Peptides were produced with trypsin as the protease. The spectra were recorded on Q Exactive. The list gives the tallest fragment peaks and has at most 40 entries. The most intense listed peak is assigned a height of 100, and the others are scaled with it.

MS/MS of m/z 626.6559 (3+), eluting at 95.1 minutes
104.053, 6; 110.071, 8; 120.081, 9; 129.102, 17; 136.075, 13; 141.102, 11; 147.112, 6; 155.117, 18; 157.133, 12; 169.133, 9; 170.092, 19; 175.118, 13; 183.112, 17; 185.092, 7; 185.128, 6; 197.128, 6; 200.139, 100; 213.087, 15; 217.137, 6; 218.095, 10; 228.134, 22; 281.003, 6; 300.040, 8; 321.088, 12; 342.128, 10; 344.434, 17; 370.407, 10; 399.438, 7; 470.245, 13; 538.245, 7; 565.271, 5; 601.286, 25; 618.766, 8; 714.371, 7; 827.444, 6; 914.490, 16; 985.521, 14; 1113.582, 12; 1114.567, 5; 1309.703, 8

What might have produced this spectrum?
- NIPDEPVQASLIMGTHR | 99%

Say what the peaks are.
175.118 -> y1, 470.245 -> y4, 601.286 -> y5, 714.371 -> y6, 914.490 -> y8, 985.521 -> y9, 1113.582 -> y10, 1309.703 -> y12, 228.134 -> b2, 200.139 -> a2, 169.133 -> internal PV-CO, 185.092 -> internal PD-CO, 197.128 -> internal PV, 213.087 -> internal PD, 342.128 -> internal PDE, 104.053 -> imm. M, 110.071 -> imm. H